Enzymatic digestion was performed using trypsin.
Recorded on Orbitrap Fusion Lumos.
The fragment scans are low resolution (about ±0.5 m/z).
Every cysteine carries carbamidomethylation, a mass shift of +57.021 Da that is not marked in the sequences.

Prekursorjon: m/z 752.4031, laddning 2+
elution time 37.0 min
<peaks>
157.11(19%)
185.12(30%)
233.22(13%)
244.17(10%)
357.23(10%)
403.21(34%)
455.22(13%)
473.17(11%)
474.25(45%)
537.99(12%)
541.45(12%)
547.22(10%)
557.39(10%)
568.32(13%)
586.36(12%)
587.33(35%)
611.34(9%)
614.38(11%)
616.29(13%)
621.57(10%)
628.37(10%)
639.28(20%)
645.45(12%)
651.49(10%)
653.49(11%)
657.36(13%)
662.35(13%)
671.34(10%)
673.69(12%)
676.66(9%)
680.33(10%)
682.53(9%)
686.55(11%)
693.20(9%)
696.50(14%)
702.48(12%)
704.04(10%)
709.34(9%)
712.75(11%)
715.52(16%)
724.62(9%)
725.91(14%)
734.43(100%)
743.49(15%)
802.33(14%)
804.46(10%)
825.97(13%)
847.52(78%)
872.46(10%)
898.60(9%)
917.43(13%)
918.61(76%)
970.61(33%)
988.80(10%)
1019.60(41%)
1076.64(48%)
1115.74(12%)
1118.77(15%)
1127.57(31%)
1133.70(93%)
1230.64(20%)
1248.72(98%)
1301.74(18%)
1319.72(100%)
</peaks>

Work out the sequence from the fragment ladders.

The precursor's neutral mass is 1502.792 Da, given m/z 752.4031 and charge 2+.

In the y series, reading runs from the C-terminus and begins at water plus a proton (19.018):
y ion 403.21: +384.19 = a gap, not read here
y ion 474.25: +71.04 = A
y ion 587.33: +113.08 = L/I
y ion 734.43: +147.10 = F
y ion 847.52: +113.09 = L/I
y ion 918.61: +71.09 = A
y ion 1019.60: +100.99 = T
y ion 1076.64: +57.04 = G
y ion 1133.70: +57.06 = G
y ion 1248.72: +115.02 = D
y ion 1319.72: +71.00 = A
From the last y ion to the intact peptide (MH+): 184.08 = a gap, perhaps A + L/I, or P + S

The b series goes from the N-terminus, and its starting value is a proton (1.007):
b2 185.12: +184.11 = a gap, perhaps A + L/I, or P + S
b ion 586.36: +401.24 = a gap, not read here
b ion 657.36: +71.00 = A
b ion 917.43: +260.07 = a gap, perhaps E + M, or F + L/I, or L/I + M(+15.99), or P + Y

Putting the steps together: [184.11 Da]ADGGTALFLA[384.19 Da]. This is not a full sequence. Each L may be isoleucine.

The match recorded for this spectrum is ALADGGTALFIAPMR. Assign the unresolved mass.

184.11: AL, 184.121 by calculation
384.19: PMR, 384.194 by calculation
Total: 1502.792 Da calculated, 1502.792 Da from the precursor.

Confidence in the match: confident
Fragment annotation: 734.43 -> y6, 1319.72 -> y13, 1248.72 -> y12, 1133.70 -> y11, 847.52 -> y7, 918.61 -> y8, 1076.64 -> y10, 474.25 -> y4, 1019.60 -> y9, 587.33 -> y5, 403.21 -> y3, 185.12 -> b2, 1230.64 -> y12-H2O, 639.28 -> b8-H2O, 157.11 -> a2 or y1-H2O, 1301.74 -> a14 or y13-H2O, 743.49 -> precursor-H2O++, 568.32 -> b7-H2O, 657.36 -> b8, 917.43 -> b10, 586.36 -> b7